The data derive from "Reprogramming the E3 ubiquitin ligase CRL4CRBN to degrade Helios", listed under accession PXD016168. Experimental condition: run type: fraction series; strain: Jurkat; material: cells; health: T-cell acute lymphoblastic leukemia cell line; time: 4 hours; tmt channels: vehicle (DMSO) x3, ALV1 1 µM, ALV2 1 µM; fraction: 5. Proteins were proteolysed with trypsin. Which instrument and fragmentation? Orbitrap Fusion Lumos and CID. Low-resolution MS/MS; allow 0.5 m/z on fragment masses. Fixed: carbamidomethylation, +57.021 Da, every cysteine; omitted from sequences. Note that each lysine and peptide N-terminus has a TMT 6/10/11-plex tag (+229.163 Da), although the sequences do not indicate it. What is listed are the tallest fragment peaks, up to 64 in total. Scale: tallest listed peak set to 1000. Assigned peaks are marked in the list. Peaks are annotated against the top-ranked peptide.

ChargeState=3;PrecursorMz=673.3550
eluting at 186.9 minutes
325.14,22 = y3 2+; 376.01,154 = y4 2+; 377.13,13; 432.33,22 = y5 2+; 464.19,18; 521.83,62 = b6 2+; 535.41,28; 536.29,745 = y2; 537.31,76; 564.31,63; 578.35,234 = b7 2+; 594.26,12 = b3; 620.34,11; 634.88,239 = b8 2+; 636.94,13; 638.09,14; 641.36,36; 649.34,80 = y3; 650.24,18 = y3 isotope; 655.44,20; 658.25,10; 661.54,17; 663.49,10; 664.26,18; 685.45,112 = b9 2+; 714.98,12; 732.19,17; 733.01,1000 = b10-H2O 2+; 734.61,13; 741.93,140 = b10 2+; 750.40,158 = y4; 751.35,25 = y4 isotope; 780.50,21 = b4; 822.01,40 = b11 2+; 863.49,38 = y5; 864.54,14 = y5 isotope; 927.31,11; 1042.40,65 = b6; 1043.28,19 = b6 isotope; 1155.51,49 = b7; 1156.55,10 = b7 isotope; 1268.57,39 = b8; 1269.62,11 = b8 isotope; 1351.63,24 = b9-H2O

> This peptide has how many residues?
The peptide is 12 residues long.

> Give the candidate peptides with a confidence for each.
NYSWM(+15.99)DIITICK
ID confidence: 99%